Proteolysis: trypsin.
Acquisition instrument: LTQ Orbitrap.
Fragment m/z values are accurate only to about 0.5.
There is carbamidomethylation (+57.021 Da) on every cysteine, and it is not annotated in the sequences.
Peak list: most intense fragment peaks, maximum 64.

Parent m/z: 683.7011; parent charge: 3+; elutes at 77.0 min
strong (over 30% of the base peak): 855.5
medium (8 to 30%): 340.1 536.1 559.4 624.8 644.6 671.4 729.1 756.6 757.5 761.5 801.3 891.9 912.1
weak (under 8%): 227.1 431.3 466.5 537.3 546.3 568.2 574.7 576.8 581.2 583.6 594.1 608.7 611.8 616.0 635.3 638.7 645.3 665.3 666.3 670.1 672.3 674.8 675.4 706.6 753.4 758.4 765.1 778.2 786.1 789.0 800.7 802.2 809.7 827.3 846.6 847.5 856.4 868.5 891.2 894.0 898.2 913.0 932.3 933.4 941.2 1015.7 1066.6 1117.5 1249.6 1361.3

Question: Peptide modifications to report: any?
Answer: Yes. To report: a heavy SILAC label on K19.

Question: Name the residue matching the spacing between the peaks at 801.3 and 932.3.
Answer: The spacing comes out at 131.0. That corresponds to methionine (M), residue mass 131.0.

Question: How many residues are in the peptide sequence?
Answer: Peptide length = 19 residues.

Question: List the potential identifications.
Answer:
#1 LILPVGPAGGNQMLEQYDK(+6) (almost certain)

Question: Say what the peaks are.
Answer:
m/z 227.1: b2+
m/z 340.1: b3+
m/z 431.3: y3+
m/z 536.1: b5+
m/z 559.4: b12++ or y4+
m/z 624.8: b13++
m/z 644.6: y11++
m/z 671.4: y12-H2O++ or y5-NH3+
m/z 729.1: y13++
m/z 757.5: y14++
m/z 761.5: b8+
m/z 801.3: y6+
m/z 802.2: y6+ M+1
m/z 855.5: y16++
m/z 891.9: b17++
m/z 912.1: y17++
m/z 932.3: y7+
m/z 933.4: y7+ M+1
m/z 1117.5: b12+

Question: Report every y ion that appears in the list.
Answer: y3, y6, y7, y11, y13, y14, y16 and y17.

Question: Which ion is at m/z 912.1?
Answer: The ion y17++ gives the peak at m/z 912.1; it corresponds to the last 17 residues (LPVGPAGGNQMLEQYDK), charge 2+.

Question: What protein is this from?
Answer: Protein-L-isoaspartate(D-aspartate) O-methyltransferase (Pcmt1, P23506), residues 179 to 197.